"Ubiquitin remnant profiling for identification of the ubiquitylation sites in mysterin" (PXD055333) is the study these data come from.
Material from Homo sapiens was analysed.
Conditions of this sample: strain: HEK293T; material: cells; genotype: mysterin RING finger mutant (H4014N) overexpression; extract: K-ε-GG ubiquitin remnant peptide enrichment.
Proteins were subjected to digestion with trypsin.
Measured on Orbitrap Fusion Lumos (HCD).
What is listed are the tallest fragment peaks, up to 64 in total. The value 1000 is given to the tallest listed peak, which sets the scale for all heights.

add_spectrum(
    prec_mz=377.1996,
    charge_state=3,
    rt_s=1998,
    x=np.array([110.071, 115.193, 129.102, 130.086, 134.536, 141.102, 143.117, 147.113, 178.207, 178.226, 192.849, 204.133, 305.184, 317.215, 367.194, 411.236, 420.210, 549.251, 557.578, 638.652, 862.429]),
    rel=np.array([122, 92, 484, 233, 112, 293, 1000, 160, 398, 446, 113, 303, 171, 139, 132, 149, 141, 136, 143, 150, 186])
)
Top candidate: GLPAK[+114.0429]EDTGK, probability 0.99
Modifications: a diglycine remnant of ubiquitin on K5
Chemical formula: C47H80N14O18
Calculated monoisotopic mass: 1128.5775 Da
Intensity explained: 58%
Backbone bonds with an ion: 6 of 9
From protein: Condensin-2 complex subunit G2 (NCAPG2, Q86XI2)
Residues: 155-164
Species: Homo sapiens
Neutral mass: 1128.577 Da
Labelled peaks:
129.10 → y1-H2O+
130.09 → y1-NH3+
143.12 → a2+
147.11 → y1+
204.13 → y2+
305.18 → y3+
411.24 → internal PAK[+114.0429]
420.21 → y4+
549.25 → y5+
862.43 → y7+